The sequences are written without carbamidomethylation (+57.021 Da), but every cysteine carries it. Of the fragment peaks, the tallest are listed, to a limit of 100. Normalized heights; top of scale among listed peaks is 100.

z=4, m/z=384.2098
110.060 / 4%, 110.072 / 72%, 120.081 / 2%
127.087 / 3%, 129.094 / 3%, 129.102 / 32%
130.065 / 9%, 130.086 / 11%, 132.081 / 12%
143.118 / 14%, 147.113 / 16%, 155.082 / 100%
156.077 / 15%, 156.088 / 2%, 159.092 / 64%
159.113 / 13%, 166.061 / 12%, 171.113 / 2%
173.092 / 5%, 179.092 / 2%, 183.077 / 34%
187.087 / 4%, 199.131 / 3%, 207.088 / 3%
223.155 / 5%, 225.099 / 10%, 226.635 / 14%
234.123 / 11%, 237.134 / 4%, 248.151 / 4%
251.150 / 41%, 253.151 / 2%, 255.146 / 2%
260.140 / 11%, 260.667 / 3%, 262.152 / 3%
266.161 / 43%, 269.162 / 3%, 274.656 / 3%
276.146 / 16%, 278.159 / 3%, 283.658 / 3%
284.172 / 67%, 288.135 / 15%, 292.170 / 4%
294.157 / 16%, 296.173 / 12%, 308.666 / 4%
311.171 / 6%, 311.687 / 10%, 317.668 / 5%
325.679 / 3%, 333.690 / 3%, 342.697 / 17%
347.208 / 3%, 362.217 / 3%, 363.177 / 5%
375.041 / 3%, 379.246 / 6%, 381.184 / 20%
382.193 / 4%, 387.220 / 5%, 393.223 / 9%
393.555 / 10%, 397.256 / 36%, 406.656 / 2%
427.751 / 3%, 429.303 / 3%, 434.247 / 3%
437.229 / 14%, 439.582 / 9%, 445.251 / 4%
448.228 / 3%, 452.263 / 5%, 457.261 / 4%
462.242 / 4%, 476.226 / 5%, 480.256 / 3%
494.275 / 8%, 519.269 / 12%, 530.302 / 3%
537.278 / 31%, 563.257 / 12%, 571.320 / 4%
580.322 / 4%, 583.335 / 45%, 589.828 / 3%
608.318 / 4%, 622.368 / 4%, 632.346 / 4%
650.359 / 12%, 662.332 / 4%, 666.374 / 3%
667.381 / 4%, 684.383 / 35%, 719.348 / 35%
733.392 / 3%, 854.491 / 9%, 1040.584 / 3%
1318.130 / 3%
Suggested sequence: EAGVHSVGLTWIHK
ID confidence: secure, 99%
Mods: none
Elemental formula: C70H108N20O19
Share of listed intensity explained: 62%
Observed mass: 1532.810 Da
Residues whose order the peaks leave open: E1-A2, G3-V4, S6-V7, G8-L9
Peak identities: 147.113 is y1, 284.172 is y2, 397.256 is y3, 199.131 is y3 2+, 583.335 is y4, 292.170 is y4 2+, 684.383 is y5, 342.697 is y5 2+, 854.491 is y7, 427.751 is y7 2+, 1040.584 is y9, 393.223 is y10 3+, 667.381 is y12 2+, 445.251 is y12 3+, 129.102 is y1-H2O, 130.086 is y1-NH3, 266.161 is y2-H2O, 379.246 is y3-H2O, 283.658 is y4-NH3 2+, 666.374 is y5-H2O, 333.690 is y5-H2O 2+, 580.322 is y10-H2O 2+, 183.077 is b2-H2O, 476.226 is b5-H2O, 563.257 is b6-H2O, 662.332 is b7-H2O, 719.348 is b8-H2O, 173.092 is a2, 143.118 is int(GL-CO), 171.113 is int(GL), 207.088 is int(HS-H2O), 223.155 is int(IH-CO), 225.099 is int(HS), 237.134 is int(VH), 251.150 is int(IH), 260.140 is int(TW-CO), 288.135 is int(TW), 294.157 is int(GVH), 437.229 is int(WIH), 110.072 is imm. H, 159.092 is imm. W, 393.555 is y10 3+ isotope

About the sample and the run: Source organism: Homo sapiens. Fragmentation type: HCD.